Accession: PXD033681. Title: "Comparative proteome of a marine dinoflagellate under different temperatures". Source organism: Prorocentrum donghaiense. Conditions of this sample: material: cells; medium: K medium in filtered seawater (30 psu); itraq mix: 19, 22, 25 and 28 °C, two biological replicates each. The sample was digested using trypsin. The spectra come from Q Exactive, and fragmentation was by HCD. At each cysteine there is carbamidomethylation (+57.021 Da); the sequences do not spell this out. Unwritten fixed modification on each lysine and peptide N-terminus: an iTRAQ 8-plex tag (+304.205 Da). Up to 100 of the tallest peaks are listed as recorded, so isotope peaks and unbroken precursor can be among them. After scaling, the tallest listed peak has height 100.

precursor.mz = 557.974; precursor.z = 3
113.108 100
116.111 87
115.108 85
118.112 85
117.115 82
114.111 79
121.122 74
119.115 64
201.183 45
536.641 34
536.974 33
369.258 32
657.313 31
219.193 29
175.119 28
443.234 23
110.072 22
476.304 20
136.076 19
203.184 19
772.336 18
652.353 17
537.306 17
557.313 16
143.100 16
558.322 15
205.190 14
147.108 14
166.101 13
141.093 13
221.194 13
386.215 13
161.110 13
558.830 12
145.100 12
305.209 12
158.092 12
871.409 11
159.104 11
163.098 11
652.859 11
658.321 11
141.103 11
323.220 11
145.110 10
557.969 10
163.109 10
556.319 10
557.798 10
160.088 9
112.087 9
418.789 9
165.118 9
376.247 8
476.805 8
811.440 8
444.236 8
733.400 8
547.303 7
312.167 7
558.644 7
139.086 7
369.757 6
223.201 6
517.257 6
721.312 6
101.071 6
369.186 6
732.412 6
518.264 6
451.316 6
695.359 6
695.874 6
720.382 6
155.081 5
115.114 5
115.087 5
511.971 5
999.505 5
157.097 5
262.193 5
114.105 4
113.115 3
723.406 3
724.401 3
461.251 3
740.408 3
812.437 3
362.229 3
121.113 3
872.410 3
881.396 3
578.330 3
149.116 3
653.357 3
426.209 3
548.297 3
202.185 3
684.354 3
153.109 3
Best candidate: KVN[Deamidated]GM[Oxidation]MGPGR (95%)
Modifications: deamidation on N3 and oxidation on M5
Molecular formula: C56[13C]14H122N20[15N]2O20S2
Monoisotopic mass: 1670.9058 Da
Intensity explained: 61%
Bonds covered: 6 of 9
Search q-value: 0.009
Measured neutral mass: 1670.900 Da
Identified fragments:
175.119  y1
386.215  y4
517.257  y5
721.312  y7
369.258  b1 2+
418.789  b2 2+
476.304  b3 2+
578.330  b5 2+
158.092  y1-NH3
312.167  y3-NH3
369.186  y4-NH3
657.313  y7-CH4SO
772.336  y8-CH4SO
871.409  y9-CH4SO
740.408  b9-H2O 2+
536.641  precursor-CH4SO 3+
112.087  imm. R-NH3
113.108  reporter ion
113.115  reporter ion
114.105  reporter ion
114.111  reporter ion
115.108  reporter ion
115.114  reporter ion
116.111  reporter ion
117.115  reporter ion
118.112  reporter ion
119.115  reporter ion
121.113  reporter ion
121.122  reporter ion
369.757  b1 2+ isotope
476.805  b3 2+ isotope
536.974  precursor-CH4SO 3+ isotope
537.306  precursor-CH4SO 3+ 2nd isotope
658.321  y7-CH4SO isotope
872.410  y9-CH4SO isotope